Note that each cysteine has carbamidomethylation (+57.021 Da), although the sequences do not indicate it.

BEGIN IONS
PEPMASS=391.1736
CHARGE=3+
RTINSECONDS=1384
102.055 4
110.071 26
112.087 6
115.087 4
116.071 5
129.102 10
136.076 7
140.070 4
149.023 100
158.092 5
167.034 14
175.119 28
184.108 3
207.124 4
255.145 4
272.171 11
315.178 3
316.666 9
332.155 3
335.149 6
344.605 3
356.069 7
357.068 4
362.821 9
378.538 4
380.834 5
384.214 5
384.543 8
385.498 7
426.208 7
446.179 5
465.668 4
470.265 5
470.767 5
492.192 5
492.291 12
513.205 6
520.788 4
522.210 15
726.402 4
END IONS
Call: KLLEGEECR with a calcium ion in place of two protons (+37.947 Da); the site is not settled (confidence 90%)
Precursor neutral mass: 1170.499 Da
Interpreted peaks:
102.06 E immonium
112.09 R-17 immonium
158.09 y_1-17
175.12 y_1
335.15 y_2
344.61 y_5(2+)
385.50 parent-17(3+)
446.18 y_3-18
465.67 y_7(2+)
513.21 y_8-18(2+)
522.21 y_8(2+)

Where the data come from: The biological material was derived from Arabidopsis thaliana. Enzymatic digestion was performed using trypsin. Fragmentation: HCD; instrument: Q Exactive HF.